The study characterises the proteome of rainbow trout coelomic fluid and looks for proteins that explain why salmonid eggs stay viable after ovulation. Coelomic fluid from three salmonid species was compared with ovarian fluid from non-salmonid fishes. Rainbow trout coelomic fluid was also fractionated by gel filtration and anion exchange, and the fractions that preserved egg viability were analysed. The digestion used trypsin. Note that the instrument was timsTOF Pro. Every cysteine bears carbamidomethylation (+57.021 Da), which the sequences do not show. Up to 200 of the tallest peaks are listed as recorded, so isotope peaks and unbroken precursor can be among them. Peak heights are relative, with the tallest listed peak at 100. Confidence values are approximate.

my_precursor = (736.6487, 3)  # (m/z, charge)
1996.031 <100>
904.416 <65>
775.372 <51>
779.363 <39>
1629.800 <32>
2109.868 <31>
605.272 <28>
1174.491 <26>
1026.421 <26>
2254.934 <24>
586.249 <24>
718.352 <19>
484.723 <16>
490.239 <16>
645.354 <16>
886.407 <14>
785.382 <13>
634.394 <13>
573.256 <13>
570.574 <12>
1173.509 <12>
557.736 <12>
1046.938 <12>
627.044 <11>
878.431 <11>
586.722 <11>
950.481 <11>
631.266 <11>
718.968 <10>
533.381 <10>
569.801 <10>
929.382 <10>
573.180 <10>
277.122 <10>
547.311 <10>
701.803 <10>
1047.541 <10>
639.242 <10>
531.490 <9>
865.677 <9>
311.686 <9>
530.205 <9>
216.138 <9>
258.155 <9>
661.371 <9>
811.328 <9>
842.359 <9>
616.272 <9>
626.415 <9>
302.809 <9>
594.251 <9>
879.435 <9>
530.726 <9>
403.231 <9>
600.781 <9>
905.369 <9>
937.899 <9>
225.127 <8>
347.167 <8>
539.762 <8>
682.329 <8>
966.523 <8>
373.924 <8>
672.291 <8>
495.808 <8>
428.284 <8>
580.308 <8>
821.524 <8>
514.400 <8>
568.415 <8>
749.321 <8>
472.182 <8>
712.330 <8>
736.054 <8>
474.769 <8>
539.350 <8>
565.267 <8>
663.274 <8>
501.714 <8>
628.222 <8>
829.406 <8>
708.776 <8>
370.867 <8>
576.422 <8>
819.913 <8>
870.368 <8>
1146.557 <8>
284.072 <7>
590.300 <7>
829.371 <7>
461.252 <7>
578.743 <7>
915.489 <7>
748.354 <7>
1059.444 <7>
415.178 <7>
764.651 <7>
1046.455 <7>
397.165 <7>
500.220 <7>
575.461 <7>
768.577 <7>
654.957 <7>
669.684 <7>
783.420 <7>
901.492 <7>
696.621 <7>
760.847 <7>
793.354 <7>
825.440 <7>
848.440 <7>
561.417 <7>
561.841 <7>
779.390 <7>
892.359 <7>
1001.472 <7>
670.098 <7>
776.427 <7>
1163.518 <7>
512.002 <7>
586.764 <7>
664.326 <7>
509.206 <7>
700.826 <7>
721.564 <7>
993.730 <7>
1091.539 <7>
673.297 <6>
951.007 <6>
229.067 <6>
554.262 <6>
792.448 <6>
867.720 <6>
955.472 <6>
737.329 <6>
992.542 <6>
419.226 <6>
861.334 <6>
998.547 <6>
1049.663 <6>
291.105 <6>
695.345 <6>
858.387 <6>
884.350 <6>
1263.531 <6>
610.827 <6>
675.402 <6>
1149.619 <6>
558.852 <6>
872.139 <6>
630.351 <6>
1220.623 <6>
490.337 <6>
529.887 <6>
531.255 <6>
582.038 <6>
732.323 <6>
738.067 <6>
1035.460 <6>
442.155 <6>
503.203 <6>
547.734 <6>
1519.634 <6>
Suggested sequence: VGCAFHLCNNMEGLDWER
Probability correct: 99%
Modified residues: only the fixed ones
Theoretical neutral mass: 2206.9347 Da
Error: -4.7 ppm
Explained intensity: 19%
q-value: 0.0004
Stretches of unproven order: V1-G2, C3-H6, W16-R18
What each peak is: 490.239 [y3], 578.743 [b10-17^2], 605.272 [y4], 672.291 [b6], 673.297 [b6 isotope], 708.776 [b12-17^2], 718.352 [y5], 775.372 [y6], 785.382 [b7], 793.354 [b14-18^2], 886.407 [y7-18], 904.416 [y7], 937.899 [y15-17^2], 1026.421 [y16^2], 1035.460 [y8], 1059.444 [b9], 1173.509 [b10], 1263.531 [y10], 1519.634 [y12-17]